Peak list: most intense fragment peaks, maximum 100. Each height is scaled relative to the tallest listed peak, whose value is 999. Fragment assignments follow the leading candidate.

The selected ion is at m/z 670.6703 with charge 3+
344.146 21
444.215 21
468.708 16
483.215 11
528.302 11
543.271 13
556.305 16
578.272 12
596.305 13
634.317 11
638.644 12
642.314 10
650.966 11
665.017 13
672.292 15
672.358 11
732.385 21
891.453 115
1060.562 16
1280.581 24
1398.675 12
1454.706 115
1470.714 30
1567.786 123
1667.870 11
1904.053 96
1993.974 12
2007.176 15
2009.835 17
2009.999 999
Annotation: 344.146 (b3) | 444.215 (y4-17) | 528.302 (a5) | 543.271 (y5-17) | 556.305 (b5) | 891.453 (y15^2+) | 1454.706 (y12) | 1567.786 (y13) | 2009.999 (parent)
Top candidate: VEDVLGK[hydroxyisobutyryl]GWENHVEGQK (0.30)

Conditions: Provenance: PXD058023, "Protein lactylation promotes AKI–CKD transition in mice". Sample source (organism): Mus musculus. Sample details: material: kidney. The proteins were cleaved with trypsin. Acquired on timsTOF Pro. Multiply charged fragments may be listed at their singly charged m/z, since the data were charge-deconvoluted.